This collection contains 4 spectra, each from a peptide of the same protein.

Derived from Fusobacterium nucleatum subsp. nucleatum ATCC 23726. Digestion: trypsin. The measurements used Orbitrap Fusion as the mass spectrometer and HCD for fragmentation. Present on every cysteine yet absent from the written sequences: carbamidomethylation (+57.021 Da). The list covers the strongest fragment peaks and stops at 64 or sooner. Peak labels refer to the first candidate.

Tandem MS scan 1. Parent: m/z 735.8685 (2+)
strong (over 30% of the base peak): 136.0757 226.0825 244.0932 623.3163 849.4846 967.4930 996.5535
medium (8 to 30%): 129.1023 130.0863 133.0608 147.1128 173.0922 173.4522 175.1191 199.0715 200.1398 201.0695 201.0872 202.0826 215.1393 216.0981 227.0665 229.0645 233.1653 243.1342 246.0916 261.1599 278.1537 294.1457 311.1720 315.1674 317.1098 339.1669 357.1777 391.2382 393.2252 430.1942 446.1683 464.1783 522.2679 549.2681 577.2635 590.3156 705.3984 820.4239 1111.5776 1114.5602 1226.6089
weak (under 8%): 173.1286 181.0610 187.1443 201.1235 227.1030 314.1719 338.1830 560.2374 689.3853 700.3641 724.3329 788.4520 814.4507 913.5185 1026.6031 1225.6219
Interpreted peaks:
- y1 +K, 147.1128
- y2 +M, 278.1537
- y3 +I, 391.2382
- y6 +SNI, 705.3984
- y7 +D, 820.4239
- y8 +F, 967.4930
- y9 +F, 1114.5602
- b2 +EN, 244.0932
- b3 +L, 357.1777
- y1-H2O, 129.1023
- y1-NH3, 130.0863
- y9-NH3++, 549.2681
- b2-H2O, 226.0825
- b2-NH3, 227.0665
- b3-H2O, 339.1669
- a2, 216.0981
- SNI internal, 315.1674
- DSN internal, 317.1098
- DSNI internal, 430.1942
- FDSN internal, 464.1783
- NLFF internal, 522.2679
Proposed peptide: ENLFFDSNIIMK, probability 99%

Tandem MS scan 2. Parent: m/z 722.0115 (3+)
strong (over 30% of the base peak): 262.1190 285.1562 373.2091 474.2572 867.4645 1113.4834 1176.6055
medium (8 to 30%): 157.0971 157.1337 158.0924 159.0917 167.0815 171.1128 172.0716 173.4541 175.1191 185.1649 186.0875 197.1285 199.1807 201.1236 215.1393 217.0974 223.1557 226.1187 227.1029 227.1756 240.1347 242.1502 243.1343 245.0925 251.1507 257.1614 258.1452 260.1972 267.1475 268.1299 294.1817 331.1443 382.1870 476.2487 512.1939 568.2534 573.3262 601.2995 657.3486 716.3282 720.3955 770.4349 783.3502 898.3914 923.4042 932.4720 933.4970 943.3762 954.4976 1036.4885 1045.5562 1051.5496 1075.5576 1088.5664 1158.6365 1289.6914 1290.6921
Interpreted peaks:
- y3 +PEK, 373.2091
- y4 +T, 474.2572
- y5 +V, 573.3262
- y6 +F, 720.3955
- y7 +F, 867.4645
- y8 +S, 954.4976
- y9 +P, 1051.5496
- b2 +GL, 171.1128
- b3 +C, 331.1443
- b8, 898.3914
- b10 +TN, 1113.4834
- y2-H2O, 258.1452
- PFH internal, 382.1870
- PFHAD internal, 568.2534
Proposed peptide: GLCPFHADTNPSFFVTPEK, probability 99%

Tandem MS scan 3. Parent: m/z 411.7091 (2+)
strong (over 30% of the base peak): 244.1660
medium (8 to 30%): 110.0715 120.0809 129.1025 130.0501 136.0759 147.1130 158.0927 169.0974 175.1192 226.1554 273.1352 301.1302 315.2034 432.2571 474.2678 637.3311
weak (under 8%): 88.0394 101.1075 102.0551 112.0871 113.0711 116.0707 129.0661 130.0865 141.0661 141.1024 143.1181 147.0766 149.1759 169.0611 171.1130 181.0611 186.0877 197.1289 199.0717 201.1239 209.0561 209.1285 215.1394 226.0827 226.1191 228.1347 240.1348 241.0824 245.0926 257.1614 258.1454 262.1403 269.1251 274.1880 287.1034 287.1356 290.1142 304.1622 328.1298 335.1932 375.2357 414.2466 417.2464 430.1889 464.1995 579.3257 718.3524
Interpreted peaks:
- y1 +R, 175.1192
- y2 +E, 304.1622
- y3 +I, 417.2464
- y4 +G, 474.2678
- y5 +Y, 637.3311
- b2 +NA, 186.0877
- y2-NH3, 287.1356
- b2-NH3, 169.0611
- a2, 158.0927
- Imm-E, 102.0551
- Imm-R-NH3, 112.0871
- Imm-Y, 136.0759
Proposed peptide: NAYGIER, probability 90%

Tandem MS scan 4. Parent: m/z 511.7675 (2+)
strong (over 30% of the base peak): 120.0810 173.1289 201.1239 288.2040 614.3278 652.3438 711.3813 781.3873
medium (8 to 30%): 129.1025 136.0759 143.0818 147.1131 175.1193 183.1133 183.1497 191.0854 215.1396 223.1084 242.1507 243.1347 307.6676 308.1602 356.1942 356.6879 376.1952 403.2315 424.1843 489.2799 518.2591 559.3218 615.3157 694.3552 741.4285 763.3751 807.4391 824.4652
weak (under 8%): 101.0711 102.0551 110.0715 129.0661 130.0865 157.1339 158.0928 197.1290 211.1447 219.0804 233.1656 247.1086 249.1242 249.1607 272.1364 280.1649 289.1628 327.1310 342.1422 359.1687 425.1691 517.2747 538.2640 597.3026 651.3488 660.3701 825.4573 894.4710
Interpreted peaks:
- y1 +R, 175.1193
- y2 +N, 289.1628
- y3 +S, 376.1952
- y4 +L, 489.2799
- y5 +Y, 652.3438
- y6 +E, 781.3873
- y7 +L, 894.4710
- b2 +GA, 129.0661
- b3 +L, 242.1507
- y1-NH3, 158.0928
- y2-NH3, 272.1364
- y3-NH3, 359.1687
- y6-H2O, 763.3751
- a2, 101.0711
- Imm-E, 102.0551
- Imm-Y, 136.0759
Proposed peptide: GALEYLSNR, probability 99%

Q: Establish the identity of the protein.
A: DNA primase (dnaG, D5RBS5).

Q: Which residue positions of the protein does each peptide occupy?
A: GLCPFHADTNPSFFVTPEK (36-54), GALEYLSNR (132-140), NAYGIER (240-246), ENLFFDSNIIMK (496-507).

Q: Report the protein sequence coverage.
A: 47 of 603 residues; coverage 8%.